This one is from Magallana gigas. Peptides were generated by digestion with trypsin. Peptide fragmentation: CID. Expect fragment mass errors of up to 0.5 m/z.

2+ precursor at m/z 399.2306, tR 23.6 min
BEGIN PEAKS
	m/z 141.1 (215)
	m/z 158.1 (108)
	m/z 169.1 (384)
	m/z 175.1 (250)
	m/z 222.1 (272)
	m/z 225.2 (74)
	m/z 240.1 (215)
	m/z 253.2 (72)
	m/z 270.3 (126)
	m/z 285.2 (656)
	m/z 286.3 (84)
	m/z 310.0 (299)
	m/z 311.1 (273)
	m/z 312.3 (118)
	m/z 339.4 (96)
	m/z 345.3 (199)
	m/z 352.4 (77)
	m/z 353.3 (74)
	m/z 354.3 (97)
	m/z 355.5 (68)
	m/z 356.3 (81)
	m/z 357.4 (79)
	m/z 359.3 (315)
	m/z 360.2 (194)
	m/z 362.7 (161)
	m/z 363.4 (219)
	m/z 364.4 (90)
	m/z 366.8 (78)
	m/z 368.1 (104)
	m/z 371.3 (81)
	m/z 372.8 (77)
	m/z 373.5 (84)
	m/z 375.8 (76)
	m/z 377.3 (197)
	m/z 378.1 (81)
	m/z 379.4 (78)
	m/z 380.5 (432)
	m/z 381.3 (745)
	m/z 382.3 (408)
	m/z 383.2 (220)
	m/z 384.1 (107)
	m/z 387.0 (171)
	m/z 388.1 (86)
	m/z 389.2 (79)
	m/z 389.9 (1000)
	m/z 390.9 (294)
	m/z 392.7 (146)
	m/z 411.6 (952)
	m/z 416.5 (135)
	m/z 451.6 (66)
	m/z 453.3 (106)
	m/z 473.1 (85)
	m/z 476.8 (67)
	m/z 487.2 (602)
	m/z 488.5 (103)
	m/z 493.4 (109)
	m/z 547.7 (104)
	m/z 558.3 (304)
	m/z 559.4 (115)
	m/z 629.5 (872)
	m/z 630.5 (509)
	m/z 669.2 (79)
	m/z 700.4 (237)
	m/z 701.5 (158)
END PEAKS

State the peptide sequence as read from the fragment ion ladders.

For the precursor at m/z 399.2306 in charge state 2+, the neutral mass is 796.447 Da.

y-ion ladder, read starting at the C-terminus, from H2O plus a proton (19.018):
y 345.3: +326.3 = a mass that would fit Y + Y
y 487.2: +141.9 = a mass that would fit A + A
y 558.3: +71.1 = A
y 629.5: +71.2 = A
y 700.4: +70.9 = A
Last y -> MH+ (whole peptide): 97.1 = P

b series, reading in from the N-terminus, initial value a proton (1.007):
b2 169.1: +168.1 = tentatively A + P, order unknown
b3 240.1: +71.0 = A
b 453.3: +213.2 = tentatively G + R, or N + V, order unknown
Delta mass, final b ion to full peptide (MH+ minus water): 326.1 = a mass that would fit Y + Y

Result: PAAA{141.9}{326.3}, incomplete where a mass is shown.

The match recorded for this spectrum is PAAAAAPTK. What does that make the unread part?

Gap 141.9 -> AA (142.074)
Gap 326.3 -> PTK (326.195)
The whole peptide comes to 796.444 Da, against 796.447 measured.

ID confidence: firm
Peak assignments:
141.1 a2
169.1 b2
222.1 b3-H2O
240.1 b3
345.3 y3
389.9 p-H2O++
453.3 b6
487.2 y5
558.3 y6
559.4 y6 isotope
629.5 y7
700.4 y8